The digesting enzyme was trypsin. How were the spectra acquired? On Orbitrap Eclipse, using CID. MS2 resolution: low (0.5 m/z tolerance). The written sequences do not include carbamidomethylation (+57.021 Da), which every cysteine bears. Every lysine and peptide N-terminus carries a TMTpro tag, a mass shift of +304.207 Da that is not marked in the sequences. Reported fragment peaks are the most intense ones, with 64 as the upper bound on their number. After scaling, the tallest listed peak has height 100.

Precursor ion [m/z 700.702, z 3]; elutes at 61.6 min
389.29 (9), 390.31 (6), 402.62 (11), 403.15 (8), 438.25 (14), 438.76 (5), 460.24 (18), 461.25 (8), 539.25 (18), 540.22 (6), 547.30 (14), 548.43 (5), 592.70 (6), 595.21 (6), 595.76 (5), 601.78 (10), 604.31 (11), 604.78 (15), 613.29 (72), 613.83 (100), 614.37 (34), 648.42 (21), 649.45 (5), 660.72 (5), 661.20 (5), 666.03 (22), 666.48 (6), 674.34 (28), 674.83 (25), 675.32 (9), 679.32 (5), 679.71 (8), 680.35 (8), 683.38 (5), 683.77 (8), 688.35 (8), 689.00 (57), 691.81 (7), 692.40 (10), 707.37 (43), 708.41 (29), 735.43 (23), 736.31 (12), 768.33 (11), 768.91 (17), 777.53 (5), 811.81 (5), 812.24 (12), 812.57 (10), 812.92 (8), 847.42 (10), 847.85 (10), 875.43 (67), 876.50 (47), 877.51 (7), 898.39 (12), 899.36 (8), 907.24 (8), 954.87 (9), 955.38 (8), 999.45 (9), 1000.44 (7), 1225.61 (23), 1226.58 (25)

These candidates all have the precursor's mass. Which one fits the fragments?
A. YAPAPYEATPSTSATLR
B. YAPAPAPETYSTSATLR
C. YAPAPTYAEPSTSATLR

Option: B; peptide: YAPAPAPETYSTSATLR.

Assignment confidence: near certain
Peak identities: y3+ +TLR = 389.29, y4+ +A = 460.24, y5+ +S = 547.30, y6+ +T = 648.42, y7+ +S = 735.43, y8+ +Y = 898.39, y9+ +T = 999.45, y11+ +PE = 1225.61, y11++ = 613.29, b2+ +YA = 539.25, b4+ +PA = 707.37, b6+ +PA = 875.43, b9++ +PET = 601.78, b10++ +Y = 683.38, b12++ +ST = 777.53, b15++ +SAT = 907.24, y11-H2O++ = 604.31, y13-H2O++ = 688.35, b9-H2O++ = 592.70, b10-H2O++ = 674.34, b12-H2O++ = 768.33, b13-H2O++ = 811.81, a6+ or b14-H2O++ = 847.42, b2+ iso1 = 540.22, y5+ iso1 = 548.43, y6+ iso1 = 649.45, y7+ iso1 = 736.31, b6+ iso1 = 876.50, y8+ iso1 = 899.36, y9+ iso1 = 1000.44